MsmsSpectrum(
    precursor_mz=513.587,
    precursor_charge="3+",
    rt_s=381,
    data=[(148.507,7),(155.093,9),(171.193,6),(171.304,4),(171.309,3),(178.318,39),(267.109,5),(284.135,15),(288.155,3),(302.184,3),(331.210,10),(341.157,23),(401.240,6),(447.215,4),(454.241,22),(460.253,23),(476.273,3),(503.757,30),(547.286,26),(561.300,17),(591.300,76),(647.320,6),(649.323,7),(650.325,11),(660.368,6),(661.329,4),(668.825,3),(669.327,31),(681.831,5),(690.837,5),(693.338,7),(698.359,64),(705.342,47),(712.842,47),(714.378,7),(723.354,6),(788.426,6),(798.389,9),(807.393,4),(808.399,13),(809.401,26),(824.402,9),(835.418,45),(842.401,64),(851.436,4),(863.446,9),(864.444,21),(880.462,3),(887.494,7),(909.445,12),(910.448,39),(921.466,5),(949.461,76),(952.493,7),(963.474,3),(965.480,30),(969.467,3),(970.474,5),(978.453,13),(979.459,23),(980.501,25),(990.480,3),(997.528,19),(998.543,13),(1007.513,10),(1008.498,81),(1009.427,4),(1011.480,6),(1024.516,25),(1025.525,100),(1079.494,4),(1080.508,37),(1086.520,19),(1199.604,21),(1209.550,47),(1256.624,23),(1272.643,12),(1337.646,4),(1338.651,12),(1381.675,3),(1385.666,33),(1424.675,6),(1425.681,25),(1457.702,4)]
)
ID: HEGLHNHHTEKSL
Confidence in the match: 99%
Competing matches: none
Modified residues: none | Chemical formula: C65H99N23O21 | Bond coverage: 12 of 12 | Residues the ladder does not order: none
Ions assigned:
m/z 591.30: c5+
m/z 949.46: z8+
m/z 698.36: z6+
m/z 842.40: c7+
m/z 712.84: c12++
m/z 705.34: c6+
m/z 1209.55: c10+
m/z 835.42: z7+
m/z 1080.51: c9+
m/z 1385.67: z12+
m/z 669.33: c11++
m/z 965.48: y8+
m/z 1256.62: z11+
m/z 341.16: c3+
m/z 460.25: z4+
m/z 979.46: c8+
m/z 454.24: c4+
m/z 1199.60: z10+
m/z 1086.52: z9+
m/z 561.30: z5+
m/z 284.14: c2+
m/z 978.45: c8-H+
m/z 1272.64: y11+
m/z 331.21: z3+
m/z 155.09: c1+
m/z 714.38: y6+
m/z 693.34: z12++
m/z 1424.68: c12+
m/z 267.11: b2+
m/z 1079.49: c9-H+
m/z 1337.65: c11+
m/z 851.44: y7+
m/z 476.27: y4+

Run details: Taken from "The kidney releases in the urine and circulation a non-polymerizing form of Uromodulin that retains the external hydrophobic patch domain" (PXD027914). The sample material stems from Homo sapiens. Sample conditions: method: Orbitrap Fusion Lumos, chymotrypsin digest, EThcD. Enzyme used for proteolysis: chymotrypsin. Ions fragmented via EThcD.